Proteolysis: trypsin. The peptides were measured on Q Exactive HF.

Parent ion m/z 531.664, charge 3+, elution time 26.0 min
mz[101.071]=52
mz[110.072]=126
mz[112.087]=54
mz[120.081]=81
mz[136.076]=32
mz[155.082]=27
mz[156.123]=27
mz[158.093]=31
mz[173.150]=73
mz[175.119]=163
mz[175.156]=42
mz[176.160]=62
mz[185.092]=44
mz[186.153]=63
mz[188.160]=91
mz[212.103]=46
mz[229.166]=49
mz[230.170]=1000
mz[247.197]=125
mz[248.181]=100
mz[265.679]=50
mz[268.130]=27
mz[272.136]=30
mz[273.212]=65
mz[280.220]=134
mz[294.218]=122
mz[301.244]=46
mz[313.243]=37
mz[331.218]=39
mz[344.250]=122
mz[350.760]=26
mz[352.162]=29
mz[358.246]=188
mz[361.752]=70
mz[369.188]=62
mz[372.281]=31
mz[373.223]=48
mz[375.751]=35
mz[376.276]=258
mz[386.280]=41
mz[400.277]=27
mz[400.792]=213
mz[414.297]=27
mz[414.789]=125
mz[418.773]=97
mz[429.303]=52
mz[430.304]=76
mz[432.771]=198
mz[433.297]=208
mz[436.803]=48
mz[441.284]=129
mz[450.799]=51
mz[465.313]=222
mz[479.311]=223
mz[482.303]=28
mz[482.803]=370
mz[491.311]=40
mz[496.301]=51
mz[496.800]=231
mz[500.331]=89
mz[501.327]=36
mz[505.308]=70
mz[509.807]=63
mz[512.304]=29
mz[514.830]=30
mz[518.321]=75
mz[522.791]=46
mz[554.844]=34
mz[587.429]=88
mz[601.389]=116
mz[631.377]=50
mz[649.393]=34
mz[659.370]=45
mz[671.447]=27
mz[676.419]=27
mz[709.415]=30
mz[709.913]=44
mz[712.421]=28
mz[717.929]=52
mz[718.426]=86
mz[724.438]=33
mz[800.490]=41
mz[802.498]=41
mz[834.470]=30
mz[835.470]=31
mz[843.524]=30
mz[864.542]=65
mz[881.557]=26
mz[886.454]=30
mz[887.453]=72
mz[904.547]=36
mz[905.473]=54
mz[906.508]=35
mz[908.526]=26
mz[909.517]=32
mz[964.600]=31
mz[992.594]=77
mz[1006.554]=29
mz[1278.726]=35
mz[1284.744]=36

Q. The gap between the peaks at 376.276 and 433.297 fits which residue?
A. The gap amounts to 57.021; the matching residue is glycine (G) at residue mass 57.021.

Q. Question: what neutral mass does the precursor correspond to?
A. It is 1591.970 Da, since (m/z − 1.00728) × 3 gives that value.

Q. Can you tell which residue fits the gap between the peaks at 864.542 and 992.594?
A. The interval measures 128.052 and matches glutamine (Q), residue mass 128.059.

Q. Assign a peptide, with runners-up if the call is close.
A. {"(tmt)-K(tmt)YNQAPGK(tmt)": "near certain"}

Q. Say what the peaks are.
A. [(230.170, "cleaved tag"), (376.276, "y_1"), (496.800, "b_4^2"), (433.297, "y_2"), (432.771, "b_3^2"), (294.218, "b_1^2"), (601.389, "y_4"), (587.429, "b_1"), (992.594, "b_4"), (864.542, "b_3"), (101.071, "Q immonium"), (265.679, "y_3^2"), (375.751, "b_2^2"), (136.076, "Y immonium"), (964.600, "a_4"), (1006.554, "y_7"), (712.421, "y_5-NH3")]